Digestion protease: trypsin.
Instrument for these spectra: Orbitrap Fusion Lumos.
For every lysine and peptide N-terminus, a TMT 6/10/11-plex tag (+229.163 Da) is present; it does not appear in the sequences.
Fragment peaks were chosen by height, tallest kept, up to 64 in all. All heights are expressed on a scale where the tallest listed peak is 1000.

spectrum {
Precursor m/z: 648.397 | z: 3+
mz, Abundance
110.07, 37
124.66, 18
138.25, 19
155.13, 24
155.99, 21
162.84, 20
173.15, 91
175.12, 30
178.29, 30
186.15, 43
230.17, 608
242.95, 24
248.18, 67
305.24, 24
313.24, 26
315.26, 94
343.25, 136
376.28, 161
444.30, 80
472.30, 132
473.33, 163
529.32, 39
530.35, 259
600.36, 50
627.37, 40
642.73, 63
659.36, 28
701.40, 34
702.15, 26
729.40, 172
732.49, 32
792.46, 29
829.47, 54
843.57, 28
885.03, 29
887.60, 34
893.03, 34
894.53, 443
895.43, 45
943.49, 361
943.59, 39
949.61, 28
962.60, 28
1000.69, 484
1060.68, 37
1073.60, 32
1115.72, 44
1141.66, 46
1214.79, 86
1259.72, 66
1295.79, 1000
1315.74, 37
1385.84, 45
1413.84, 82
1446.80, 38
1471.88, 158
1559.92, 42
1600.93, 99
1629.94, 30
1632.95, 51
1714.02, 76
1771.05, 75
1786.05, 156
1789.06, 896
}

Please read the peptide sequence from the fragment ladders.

Converting the precursor at m/z 648.397 (3+) to neutral mass gives 1942.169 Da.

y ladder, read from the C-terminal end, beginning with water plus a proton (19.018):
y1 376.28: +357.26 = K(+229.16)
y2 473.33: +97.05 = P
y3 530.35: +57.02 = G
y4 887.60: +357.25 = K(+229.16)
y5 1000.69: +113.09 = L/I
y6 1115.72: +115.03 = D
y7 1214.79: +99.07 = V
y(n) 1471.88: +257.09 = a gap that could be E + Q
y(n) 1600.93: +129.05 = E
Interval from the last y ion to the full peptide (MH+): 342.25 = L/I with the terminal +229.16

The b ladder begins at 1.007 (a proton) and is read from the N-terminus:
b1 343.25: +342.24 = L/I with the terminal +229.16
b2 472.30: +129.05 = E
b3 529.32: +57.02 = G
b4 600.36: +71.04 = A
b5 729.40: +129.04 = E
b7 943.49: +214.09 = a gap that could be D + V
b9 1413.84: +470.35 = a gap that could be K(+229.16) + L/I
Whole peptide (MH+, less water) minus the last b ion: 511.33 = residues not identified by this step

The sequence assigned to this spectrum is LEGAEVDLKGPK, and its computed mass is 1942.171 Da. The ladders do not distinguish L from I.

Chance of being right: 0.99
Explained peaks:
230.17: whole tag
315.26: a1
343.25: b1
376.28: y1
444.30: y4++
472.30: b2
473.33: y2
529.32: b3
530.35: y3
600.36: b4
701.40: a5
729.40: b5
792.46: y11-NH3++
887.60: y4
943.49: b7
1000.69: y5
1115.72: y6
1214.79: y7
1385.84: a9
1413.84: b9
1471.88: y10
1600.93: y11